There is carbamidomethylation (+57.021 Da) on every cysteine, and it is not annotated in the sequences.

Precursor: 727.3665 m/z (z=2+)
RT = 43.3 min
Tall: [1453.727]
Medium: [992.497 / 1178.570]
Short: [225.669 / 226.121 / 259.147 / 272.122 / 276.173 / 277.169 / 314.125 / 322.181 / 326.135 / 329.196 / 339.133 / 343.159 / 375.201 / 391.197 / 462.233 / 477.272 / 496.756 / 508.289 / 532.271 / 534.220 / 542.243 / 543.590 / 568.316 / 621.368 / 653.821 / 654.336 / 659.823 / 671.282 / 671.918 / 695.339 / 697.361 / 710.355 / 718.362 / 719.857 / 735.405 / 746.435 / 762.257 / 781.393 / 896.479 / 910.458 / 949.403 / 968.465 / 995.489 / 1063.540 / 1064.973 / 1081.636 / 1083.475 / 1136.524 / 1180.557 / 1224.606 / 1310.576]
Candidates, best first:
1. FKDAPNCLYLGR [confident]
Modifications: only the fixed ones
Theoretical neutral mass: 1452.7184 Da
Share of listed intensity explained: 71%
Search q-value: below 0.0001
From protein: Glutamine--fructose-6-phosphate aminotransferase [isomerizing] (glmS, A0A1M5R4V5)
Neutral mass: 1452.718 Da
Peak assignments:
  259.147 b2-NH3
  276.173 b2
  391.197 b3
  462.233 b4
  496.756 y8^2+
  508.289 y4
  532.271 y9^2+
  621.368 y5
  653.821 y11^2+
  718.362 precursor-H2O^2+
  781.393 y6
  992.497 y8
  1063.540 y9
  1178.570 y10
  1453.727 precursor

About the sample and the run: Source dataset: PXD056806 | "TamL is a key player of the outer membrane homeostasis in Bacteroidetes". The sample material stems from Flavobacterium johnsoniae. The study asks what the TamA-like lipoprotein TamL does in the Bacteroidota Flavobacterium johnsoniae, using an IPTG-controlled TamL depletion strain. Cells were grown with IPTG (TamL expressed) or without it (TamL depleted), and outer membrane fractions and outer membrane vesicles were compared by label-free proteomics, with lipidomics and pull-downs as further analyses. The sample: medium: CYE medium. The protein sample was treated with trypsin for digestion. Mass spectrometer used: timsTOF Pro.